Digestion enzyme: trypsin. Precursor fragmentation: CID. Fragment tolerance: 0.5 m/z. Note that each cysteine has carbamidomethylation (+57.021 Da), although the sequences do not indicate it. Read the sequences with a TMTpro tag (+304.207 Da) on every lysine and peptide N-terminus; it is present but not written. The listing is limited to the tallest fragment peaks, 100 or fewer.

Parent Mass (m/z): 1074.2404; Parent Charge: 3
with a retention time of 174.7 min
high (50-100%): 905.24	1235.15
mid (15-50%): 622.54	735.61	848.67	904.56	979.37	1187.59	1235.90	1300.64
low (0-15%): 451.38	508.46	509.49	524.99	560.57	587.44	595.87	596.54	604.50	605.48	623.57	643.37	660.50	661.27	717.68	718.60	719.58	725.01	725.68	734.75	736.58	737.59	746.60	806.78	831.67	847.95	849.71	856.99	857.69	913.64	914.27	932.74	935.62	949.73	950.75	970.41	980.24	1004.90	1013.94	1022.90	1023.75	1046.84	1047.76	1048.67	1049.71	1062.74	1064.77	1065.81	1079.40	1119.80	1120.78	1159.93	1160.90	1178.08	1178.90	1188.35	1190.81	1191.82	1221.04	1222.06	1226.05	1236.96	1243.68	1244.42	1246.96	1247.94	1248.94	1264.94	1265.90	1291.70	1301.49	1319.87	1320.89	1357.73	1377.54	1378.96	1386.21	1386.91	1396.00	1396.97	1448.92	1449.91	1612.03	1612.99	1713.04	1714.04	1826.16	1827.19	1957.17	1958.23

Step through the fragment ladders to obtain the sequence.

A neutral mass of 3219.699 Da follows from the precursor at m/z 1074.2404 with charge 3+.

The y series goes from the C-terminus, and its starting value is water plus a proton (19.018):
y1 451.38: +432.36 = K(+304.21)
y2 508.46: +57.08 = G
y3 622.54: +114.08 = N
y4 735.61: +113.07 = L/I
y5 848.67: +113.06 = L/I
y6 949.73: +101.06 = T
y7 1064.77: +115.04 = D
y9 1264.94: +200.17 = maybe A + E, or L/I + S, or T + V; order not shown
y10 1396.00: +131.06 = M
MH+ minus the last y ion: 1824.71 = an open gap

b ladder, starting at 1.007 for a proton, read from the N-terminus:
b? 935.62: +934.61 = an open gap
b? 1048.67: +113.05 = L/I
b? 1119.80: +71.13 = A
b? 1190.81: +71.01 = A
b? 1319.87: +129.06 = E
b? 1448.92: +129.05 = E
b? 1612.03: +163.11 = Y
b? 1713.04: +101.01 = T
b? 1826.16: +113.12 = L/I
b? 1957.17: +131.01 = M

Together the steps give [gap 934.61]LAAEEYTLM[gap 200.17]DTLLNGK, with each open stretch written as its mass. Each L may be isoleucine.

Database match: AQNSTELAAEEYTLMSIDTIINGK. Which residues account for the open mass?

934.61: (tmtpro)-AQNSTE, 934.468 by calculation
200.17: SI, 200.116 by calculation
Whole peptide: calculated 3219.683 Da, measured 3219.699.

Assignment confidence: secure
Ions assigned: y1 451.38; y2 508.46; y2+i 509.49; y3-NH3 605.48; y3 622.54; y3+i 623.57; y4-H2O 717.68; y4-NH3 718.60; y4-NH3+i 719.58; y4 735.61; y4+i 736.58; b12²⁺ 806.78; b13-H2O²⁺ 847.95; y5 848.67; y5+i 849.71; b13²⁺ 856.99; b14-H2O²⁺ 904.56; b14²⁺ 913.64; b6 935.62; y6 949.73; y6+i 950.75; b15²⁺ 979.37; b16²⁺ 1022.90; y7-H2O 1046.84; y7-NH3 1047.76; b7 1048.67; b7+i 1049.71; y7 1064.77; y7+i 1065.81; b8 1119.80; b8+i 1120.78; y8-NH3 1160.90; b9 1190.81; b9+i 1191.82; y9-H2O 1246.96; y9-NH3 1247.94; y9-NH3+i 1248.94; y9 1264.94; y9+i 1265.90; b21²⁺ 1300.64; b10 1319.87; b10+i 1320.89; y10-NH3 1378.96; y10 1396.00; y10+i 1396.97; b11 1448.92; b11+i 1449.91; b12 1612.03; b12+i 1612.99; b13 1713.04; b13+i 1714.04; b14 1826.16; b14+i 1827.19; b15 1957.17; b15+i 1958.23